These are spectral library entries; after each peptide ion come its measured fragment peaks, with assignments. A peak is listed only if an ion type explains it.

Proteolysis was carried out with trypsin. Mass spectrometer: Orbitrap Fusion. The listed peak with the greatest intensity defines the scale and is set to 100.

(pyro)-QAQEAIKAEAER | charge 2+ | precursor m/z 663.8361
703.373 , 100 <y6>
511.214 , 79 <b5>
575.278 , 72 <y5>
440.177 , 71 <b4>
311.134 , 61 <b3>
816.457 , 56 <y7>
887.493 , 34 <y8>
504.241 , 25 <y4>
175.118 , 24 <y1>
655.328 , 24 <p-NH3²⁺>
375.198 , 21 <y3>
444.250 , 18 <y8²⁺>
654.831 , 16 <p-H2O²⁺>
258.108 , 14 <QE internal>
1016.536 , 14 <y9>
508.772 , 13 <y9²⁺>
624.299 , 11 <b6>
329.145 , 11 <AQE internal>
823.434 , 8 <b8>
564.290 , 8 <y10-NH3²⁺>
572.803 , 6 <y10²⁺>
408.733 , 6 <y7²⁺>
952.465 , 5 <b9>
352.189 , 5 <y6²⁺>
283.139 , 5 <a3>
499.768 , 5 <y9-H2O²⁺>
686.351 , 4 <y6-NH3>
563.794 , 4 <y10-H2O²⁺>
805.418 , 4 <b8-H2O>
304.160 , 4 <y2>
493.207 , 4 <b5-H2O>
183.076 , 4 <b2>
200.101 , 3 <AQ internal>
998.519 , 3 <y9-H2O>
494.193 , 3 <b5-NH3>
423.153 , 3 <b4-NH3>
287.134 , 3 <y2-NH3>
242.186 , 3 <IK internal>
201.086 , 2 <EA internal>
240.097 , 2 <QE-H2O internal>
158.092 , 2 <y1-NH3>
Match confidence: very strong, 99%

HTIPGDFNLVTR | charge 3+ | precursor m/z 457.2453
120.080 , 100 <F immonium>
375.235 , 100 <y3>
621.299 , 81 <b6>
276.166 , 64 <y2>
488.319 , 60 <y4>
602.362 , 58 <y5>
352.198 , 52 <b3>
239.113 , 41 <b2>
585.336 , 33 <y5-NH3>
882.409 , 33 <b8>
175.118 , 30 <y1>
270.108 , 22 <PGD internal>
768.368 , 16 <b7>
732.402 , 15 <y6-NH3>
603.288 , 15 <b6-H2O>
334.187 , 14 <b3-H2O>
506.272 , 13 <b5>
215.138 , 12 <TI internal>
531.220 , 10 <PGDFN internal>
259.140 , 10 <y2-NH3>
262.118 , 10 <FN internal>
864.404 , 10 <b8-H2O>
750.359 , 8 <b7-H2O>
749.430 , 7 <y6>
187.143 , 5 <TI-CO internal>
904.449 , 5 <y8-NH3>
383.194 , 5 <IPGD internal>
158.092 , 5 <y1-NH3>
221.103 , 5 <b2-H2O>
865.392 , 4 <b8-NH3>
Match confidence: very strong, 99%

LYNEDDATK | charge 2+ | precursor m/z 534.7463
792.336 , 100 <y7>
249.160 , 98 <a2>
136.075 , 54 <Y immonium>
955.399 , 28 <y8>
277.154 , 19 <b2>
678.294 , 18 <y6>
549.251 , 12 <y5>
775.311 , 12 <y7-NH3>
129.102 , 11 <y1-H2O>
319.197 , 9 <y3>
434.225 , 8 <y4>
147.112 , 7 <y1>
478.202 , 5 <y8²⁺>
248.161 , 4 <y2>
660.285 , 4 <y6-H2O>
938.376 , 4 <y8-NH3>
774.320 , 3 <y7-H2O>
278.113 , 3 <YN internal>
130.086 , 3 <y1-NH3>
803.312 , 3 <b7-H2O>
391.196 , 3 <b3>
244.091 , 2 <NE internal>
804.304 , 2 <b7-NH3>
474.147 , 2 <NEDD internal>
102.055 , 1 <E immonium>
Match confidence: very strong, 99%